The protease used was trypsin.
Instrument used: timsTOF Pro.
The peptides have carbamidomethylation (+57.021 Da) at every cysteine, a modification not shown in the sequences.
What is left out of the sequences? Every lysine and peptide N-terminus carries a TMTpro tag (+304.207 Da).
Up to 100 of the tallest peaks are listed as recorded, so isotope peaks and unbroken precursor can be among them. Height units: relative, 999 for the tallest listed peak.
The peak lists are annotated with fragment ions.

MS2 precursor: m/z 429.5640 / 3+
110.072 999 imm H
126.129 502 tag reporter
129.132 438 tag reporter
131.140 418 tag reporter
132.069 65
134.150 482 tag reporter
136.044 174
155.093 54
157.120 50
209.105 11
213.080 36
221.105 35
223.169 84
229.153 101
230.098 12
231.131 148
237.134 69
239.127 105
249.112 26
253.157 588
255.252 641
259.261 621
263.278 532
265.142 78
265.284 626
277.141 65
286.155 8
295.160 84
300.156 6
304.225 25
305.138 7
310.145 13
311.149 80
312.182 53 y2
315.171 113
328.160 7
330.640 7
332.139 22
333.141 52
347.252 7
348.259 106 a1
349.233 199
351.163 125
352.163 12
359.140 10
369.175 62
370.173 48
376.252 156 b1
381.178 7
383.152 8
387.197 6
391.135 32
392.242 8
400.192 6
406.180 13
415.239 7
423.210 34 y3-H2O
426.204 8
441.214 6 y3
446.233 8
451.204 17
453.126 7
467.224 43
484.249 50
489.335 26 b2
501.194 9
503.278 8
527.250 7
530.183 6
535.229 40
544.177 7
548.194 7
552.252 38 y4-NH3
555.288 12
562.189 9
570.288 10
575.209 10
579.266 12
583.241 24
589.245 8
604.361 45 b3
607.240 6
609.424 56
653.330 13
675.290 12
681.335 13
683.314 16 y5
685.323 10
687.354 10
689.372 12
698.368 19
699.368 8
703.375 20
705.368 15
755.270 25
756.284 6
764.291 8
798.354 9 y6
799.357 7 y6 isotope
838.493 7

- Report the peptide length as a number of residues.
  8 residues.

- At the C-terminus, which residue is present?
  The residue is arginine (R).

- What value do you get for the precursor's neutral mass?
  Take the m/z, subtract 1.00728, multiply what remains by 3, and you get 1285.670 Da.

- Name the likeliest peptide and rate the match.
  {"AIDNQEHR": "90%"}

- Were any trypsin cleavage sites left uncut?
  None present.

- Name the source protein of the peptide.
  LSM14A mRNA processing body assembly factor (Lsm14a, A0A8C2M6C1), residues 230 to 237.

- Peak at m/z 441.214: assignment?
  m/z 441.214 is assigned as y3, that is, the last 3 residues (EHR), charge 1+.